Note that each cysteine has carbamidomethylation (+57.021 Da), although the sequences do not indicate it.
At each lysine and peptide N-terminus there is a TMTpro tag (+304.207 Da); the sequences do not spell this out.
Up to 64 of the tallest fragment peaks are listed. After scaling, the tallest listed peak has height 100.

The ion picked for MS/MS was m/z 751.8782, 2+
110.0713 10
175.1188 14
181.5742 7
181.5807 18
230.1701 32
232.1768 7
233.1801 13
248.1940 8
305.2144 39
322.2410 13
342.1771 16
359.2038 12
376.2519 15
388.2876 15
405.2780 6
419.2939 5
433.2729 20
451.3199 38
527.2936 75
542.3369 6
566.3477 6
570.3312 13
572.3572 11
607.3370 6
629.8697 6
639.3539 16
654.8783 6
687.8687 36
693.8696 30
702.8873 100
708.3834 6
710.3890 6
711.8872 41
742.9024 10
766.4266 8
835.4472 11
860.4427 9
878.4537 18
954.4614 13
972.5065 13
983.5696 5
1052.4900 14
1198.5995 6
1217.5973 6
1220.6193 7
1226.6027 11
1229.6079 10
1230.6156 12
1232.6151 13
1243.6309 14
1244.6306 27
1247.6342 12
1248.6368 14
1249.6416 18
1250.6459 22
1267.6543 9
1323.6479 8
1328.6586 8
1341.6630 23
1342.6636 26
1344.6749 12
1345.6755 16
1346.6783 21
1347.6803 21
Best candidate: QHS[+79.9663]AEDK
Estimated confidence: 99%
Modifications: phosphorylation on S3 | Protein match: Protein PRRC2B (Prrc2b, Q7TPM1) | Position in protein: 477-483 | Organism: Mus musculus | Neutral mass: 1501.742 Da | Stretches of unproven order: A4-E5
Annotation:
702.8873 prec-H3PO4(2+)
305.2144 whole tag
451.3199 y1
433.2729 b1
639.3539 b3-H3PO4
570.3312 b2
972.5065 y6-H3PO4
954.4614 b6-H3PO4
835.4472 y5-H3PO4
110.0713 Imm-H
766.4266 y4
710.3890 b4-H3PO4
405.2780 a1
542.3369 a2
566.3477 y2

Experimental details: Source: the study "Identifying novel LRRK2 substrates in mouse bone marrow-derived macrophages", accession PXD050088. The sample comes from Mus musculus. Cells lysed in urea buffer, reduced, alkylated, digested with LysC and trypsin, TMTpro 16-plex labelled and pooled. Phosphopeptides enriched by sequential metal oxide affinity chromatography (SMOAC), basic reversed-phase fractionated, analysed on an Orbitrap Eclipse with HCD MS2 or SPS MS3. Conditions of this sample: material: bone marrow-derived macrophages. The sample was digested using trypsin. Mass spectrometer: Orbitrap Eclipse. Fragmentation method: HCD.